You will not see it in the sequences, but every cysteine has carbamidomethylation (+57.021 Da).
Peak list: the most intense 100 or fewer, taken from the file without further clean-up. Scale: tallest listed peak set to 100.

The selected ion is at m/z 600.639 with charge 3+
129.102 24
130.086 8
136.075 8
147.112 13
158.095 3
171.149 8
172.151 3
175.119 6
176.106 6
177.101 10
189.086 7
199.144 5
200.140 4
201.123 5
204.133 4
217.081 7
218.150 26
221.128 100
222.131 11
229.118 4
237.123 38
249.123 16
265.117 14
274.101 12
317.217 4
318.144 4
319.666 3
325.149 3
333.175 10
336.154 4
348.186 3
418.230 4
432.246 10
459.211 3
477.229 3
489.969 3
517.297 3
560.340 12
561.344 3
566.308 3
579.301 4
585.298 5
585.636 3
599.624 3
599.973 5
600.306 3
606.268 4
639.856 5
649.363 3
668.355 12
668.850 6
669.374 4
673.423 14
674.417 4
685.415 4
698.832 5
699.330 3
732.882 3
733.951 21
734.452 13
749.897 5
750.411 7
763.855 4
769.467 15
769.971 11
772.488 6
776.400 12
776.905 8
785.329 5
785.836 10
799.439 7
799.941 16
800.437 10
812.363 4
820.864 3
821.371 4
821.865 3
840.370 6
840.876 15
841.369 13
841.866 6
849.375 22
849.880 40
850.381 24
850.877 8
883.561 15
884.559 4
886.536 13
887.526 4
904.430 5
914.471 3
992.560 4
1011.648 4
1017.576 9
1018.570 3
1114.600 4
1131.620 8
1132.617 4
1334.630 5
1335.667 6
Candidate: TFSEGFNMNVIKVDAK
Probability correct: 99%
Chemical formula: C80H126N20O25S | Bond coverage: 14 of 15 | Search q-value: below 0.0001 | Protein: GMP synthase [glutamine-hydrolyzing] (guaA, A0ABN3Z535) | Neutral mass: 1798.895 Da
Fragment assignments: a2 (221.128); y2 (218.150); y1-H2O (129.102); b2 (249.123); y6 (673.423); y8 (886.536); y1 (147.112); y12²⁺ (668.355); y5 (560.340); y14²⁺ (776.400); internal-SEG (274.101); a2 13C (222.131); y3 (333.175); y4 (432.246); y9 (1017.576); y10 (1131.620); y1-NH3 (130.086); y14²⁺ 13C (776.905); y7 (772.488); y2-NH3 (201.123); y11²⁺ (639.856); b3 (336.154); y10-NH3 (1114.600); b3-H2O (318.144); y2-H2O (200.140); y10 13C (1132.617); y13²⁺ (732.882); y5 13C (561.344); y9 13C (1018.570); y10²⁺ (566.308)

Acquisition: Biological source: Bacillus atrophaeus ATCC 9372. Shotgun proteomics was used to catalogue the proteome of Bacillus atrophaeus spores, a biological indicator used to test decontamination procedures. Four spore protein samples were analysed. Sample conditions: strain: ATCC 9372; material: spores; extract: SDS-PAGE single band, trypsin digest. Cleavage enzyme: trypsin. Tandem mass spectra were obtained on Q Exactive HF.